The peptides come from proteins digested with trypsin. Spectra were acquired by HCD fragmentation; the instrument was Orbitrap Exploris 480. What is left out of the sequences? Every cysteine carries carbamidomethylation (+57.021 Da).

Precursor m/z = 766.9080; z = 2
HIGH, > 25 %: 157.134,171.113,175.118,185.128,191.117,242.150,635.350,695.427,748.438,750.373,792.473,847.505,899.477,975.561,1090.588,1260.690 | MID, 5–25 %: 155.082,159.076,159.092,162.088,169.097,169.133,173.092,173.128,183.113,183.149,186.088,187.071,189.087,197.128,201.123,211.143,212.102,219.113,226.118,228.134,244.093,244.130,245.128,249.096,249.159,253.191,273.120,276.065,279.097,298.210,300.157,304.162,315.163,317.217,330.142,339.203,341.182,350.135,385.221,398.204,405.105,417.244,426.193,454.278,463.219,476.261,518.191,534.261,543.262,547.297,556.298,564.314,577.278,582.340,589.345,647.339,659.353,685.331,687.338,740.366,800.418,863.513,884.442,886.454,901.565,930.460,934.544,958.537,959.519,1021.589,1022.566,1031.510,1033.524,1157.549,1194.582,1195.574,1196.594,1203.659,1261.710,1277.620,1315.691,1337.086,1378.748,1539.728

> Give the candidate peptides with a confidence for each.
1. SGQGLDQVIAFIER: very high

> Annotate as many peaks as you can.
{"y(9)": 1090.588, "y(6)": 748.438, "y(1)": 175.118, "y(11)": 1260.690, "y(5)": 635.350, "y(8)": 975.561, "y(7)": 847.505, "y(4)": 564.314, "b(4)": 330.142, "b(3)": 273.120, "y(8)-17": 958.537, "y(10)": 1203.659, "b(5)-17": 426.193, "a(3)": 245.128, "y(3)": 417.244, "y(2)": 304.162}

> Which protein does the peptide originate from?
Urease accessory protein UreG (ureG, Q1LPS6), residues 188 to 201.

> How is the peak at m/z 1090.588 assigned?
Ion y(9) is the peak at m/z 1090.588: the last 9 residues (DQVIAFIER), charge 1+.

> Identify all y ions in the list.
y1, y2, y3, y4, y5, y6, y7, y8, y9, y10 and y11.

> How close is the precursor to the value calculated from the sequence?
Referenced to the computed m/z of 766.9070, the error is +1.3 ppm.